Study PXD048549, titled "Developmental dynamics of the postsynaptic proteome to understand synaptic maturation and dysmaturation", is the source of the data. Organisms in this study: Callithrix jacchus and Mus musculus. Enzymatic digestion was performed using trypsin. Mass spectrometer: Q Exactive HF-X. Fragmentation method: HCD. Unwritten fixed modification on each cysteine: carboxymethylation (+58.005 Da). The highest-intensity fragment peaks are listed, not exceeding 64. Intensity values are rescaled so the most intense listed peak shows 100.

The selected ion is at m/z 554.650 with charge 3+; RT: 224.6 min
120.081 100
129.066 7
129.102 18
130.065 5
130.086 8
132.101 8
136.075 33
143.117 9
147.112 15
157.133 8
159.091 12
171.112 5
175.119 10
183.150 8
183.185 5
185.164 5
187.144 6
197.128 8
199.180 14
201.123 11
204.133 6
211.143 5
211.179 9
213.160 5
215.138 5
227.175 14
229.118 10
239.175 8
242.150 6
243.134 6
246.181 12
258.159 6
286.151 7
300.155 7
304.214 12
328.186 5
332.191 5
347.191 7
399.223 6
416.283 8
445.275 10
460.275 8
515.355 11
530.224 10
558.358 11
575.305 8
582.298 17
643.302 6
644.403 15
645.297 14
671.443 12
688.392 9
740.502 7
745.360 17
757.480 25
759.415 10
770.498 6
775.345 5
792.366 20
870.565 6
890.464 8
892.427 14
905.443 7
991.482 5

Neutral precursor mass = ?
1660.928 Da, calculated as (m/z − 1.00728) × 3.

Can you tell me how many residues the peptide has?
A total of 14 residues.

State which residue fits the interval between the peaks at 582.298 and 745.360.
Observed difference: 163.062. Matching residue: tyrosine (Y). Residue mass: 163.063.

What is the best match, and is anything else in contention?
  NRPVDYFVLLLQGK, 99%

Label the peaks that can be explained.
| m/z | ion |
|---|---|
| 120.081 | immonium F |
| 129.102 | y_1-H2O |
| 130.086 | y_1-NH3 |
| 136.075 | immonium Y |
| 147.112 | y_1 |
| 204.133 | y_2 |
| 332.191 | y_3 |
| 445.275 | y_4 |
| 558.358 | y_5 |
| 582.298 | b_5 |
| 671.443 | y_6 |
| 745.360 | b_6 |
| 892.427 | b_7 |
Another precursor seems to contribute: KNICQFLLEVGIVK (3+), giving y_2 246.181, y_4 416.283, y_5 515.355, b_5 645.297, y_7 757.480, b_6 792.366, y_8 870.565